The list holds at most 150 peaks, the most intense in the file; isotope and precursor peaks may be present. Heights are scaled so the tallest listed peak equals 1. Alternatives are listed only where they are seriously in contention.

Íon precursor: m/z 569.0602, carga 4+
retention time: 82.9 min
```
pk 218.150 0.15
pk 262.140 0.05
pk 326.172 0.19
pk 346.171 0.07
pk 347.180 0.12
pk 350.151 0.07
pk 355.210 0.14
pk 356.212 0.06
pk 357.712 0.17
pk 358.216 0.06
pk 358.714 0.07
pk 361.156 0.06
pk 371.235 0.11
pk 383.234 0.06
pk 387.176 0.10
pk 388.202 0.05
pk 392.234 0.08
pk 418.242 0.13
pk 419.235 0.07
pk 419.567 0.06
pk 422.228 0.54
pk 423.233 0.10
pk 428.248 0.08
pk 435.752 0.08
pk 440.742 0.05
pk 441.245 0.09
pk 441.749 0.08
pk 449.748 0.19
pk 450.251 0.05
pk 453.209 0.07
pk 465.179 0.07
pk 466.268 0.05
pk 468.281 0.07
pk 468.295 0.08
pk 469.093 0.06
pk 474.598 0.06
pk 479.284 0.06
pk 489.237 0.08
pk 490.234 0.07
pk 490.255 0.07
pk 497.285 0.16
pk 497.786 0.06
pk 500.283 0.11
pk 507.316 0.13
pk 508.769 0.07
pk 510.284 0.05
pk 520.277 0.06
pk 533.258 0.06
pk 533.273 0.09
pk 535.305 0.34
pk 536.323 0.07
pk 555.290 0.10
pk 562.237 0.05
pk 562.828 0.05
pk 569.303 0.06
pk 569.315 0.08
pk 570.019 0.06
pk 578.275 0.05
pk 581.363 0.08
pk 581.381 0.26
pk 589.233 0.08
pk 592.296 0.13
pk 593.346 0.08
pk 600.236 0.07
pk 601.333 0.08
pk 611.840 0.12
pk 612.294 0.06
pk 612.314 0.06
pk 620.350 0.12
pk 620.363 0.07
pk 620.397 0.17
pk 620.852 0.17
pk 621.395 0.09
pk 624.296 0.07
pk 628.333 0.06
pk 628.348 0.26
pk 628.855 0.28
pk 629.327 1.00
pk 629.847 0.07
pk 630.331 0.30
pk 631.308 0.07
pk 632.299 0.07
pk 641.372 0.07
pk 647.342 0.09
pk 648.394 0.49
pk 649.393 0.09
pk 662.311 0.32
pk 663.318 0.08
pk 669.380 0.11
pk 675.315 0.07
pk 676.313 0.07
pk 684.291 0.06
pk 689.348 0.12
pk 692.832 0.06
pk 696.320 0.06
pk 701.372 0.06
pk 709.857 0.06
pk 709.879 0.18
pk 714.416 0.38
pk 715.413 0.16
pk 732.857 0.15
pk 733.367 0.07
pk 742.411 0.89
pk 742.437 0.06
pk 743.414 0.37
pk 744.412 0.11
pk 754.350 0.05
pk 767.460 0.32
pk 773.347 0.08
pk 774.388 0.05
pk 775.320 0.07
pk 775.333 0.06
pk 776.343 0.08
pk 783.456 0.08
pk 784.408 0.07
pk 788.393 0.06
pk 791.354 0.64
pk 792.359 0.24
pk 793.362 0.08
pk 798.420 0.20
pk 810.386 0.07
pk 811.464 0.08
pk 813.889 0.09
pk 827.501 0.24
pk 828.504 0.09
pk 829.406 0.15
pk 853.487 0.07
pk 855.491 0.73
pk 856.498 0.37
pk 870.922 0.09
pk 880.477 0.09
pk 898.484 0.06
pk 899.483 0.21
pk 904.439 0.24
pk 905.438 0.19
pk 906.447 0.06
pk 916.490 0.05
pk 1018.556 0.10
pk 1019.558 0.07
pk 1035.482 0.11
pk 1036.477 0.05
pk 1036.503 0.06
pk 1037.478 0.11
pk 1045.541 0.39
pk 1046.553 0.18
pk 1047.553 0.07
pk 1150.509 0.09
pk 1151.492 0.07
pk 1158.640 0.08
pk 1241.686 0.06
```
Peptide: unknown

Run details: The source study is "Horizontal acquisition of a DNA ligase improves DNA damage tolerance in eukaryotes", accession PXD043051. This sample is of Adineta vaga origin. Recorded for this sample: material: whole animal soluble protein extract. The protease used was trypsin. Instrument used: timsTOF Pro.